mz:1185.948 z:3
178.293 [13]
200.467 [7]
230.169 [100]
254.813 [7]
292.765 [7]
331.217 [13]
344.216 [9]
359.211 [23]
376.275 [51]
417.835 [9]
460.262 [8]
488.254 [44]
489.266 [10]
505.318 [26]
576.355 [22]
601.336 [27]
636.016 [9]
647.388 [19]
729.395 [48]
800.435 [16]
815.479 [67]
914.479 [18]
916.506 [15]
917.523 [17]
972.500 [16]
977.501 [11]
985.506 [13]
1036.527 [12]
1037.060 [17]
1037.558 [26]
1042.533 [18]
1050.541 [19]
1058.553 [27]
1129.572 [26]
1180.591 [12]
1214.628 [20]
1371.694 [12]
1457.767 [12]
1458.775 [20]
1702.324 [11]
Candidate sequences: {"[TMT6plex]-EELQANGSAPAADK[TMT6plex]EEPASGSAATPAAAEK[TMT6plex]": "near certain, 98%"}
Mods: a TMT 6/10/11-plex tag on the N-terminus, a TMT 6/10/11-plex tag on K14 and a TMT 6/10/11-plex tag on K30
Chemical formula: C142[13C]12H250N37[15N]3O55
Theoretical neutral mass: 3554.8309 Da
Share of listed intensity explained: 70%
Bonds covered: 15 of 29
Protein: Myristoylated alanine-rich C-kinase substrate (Marcks, P26645)
Location: 56-85
Organism: Mus musculus
Fragment matches:
376.28: y1 +K[TMT6plex]
505.32: y2 +E
576.36: y3 +A
647.39: y4 +A
815.48: y6 +PA
1457.77: y14
1037.06: y17++ +K[TMT6plex]EE
359.21: b1 +[TMT6plex]-E
488.25: b2 +E
601.34: b3 +L
729.40: b4 +Q
800.44: b5 +A
914.48: b6 +N
1129.57: b9 +GSA
985.51: b15++
331.22: a1
460.26: a2
230.17: intact tag
1037.56: y17++ iso1
1458.78: y14 iso1

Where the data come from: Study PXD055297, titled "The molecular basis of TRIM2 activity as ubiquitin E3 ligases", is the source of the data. The study covers Homo sapiens and Mus musculus. The sample: method: TMT isobaric labelling, high pH reversed-phase fractionation, nanoLC-MS/MS DDA; fraction: fraction 7. Cleaved with trypsin. How were the ions fragmented? By HCD.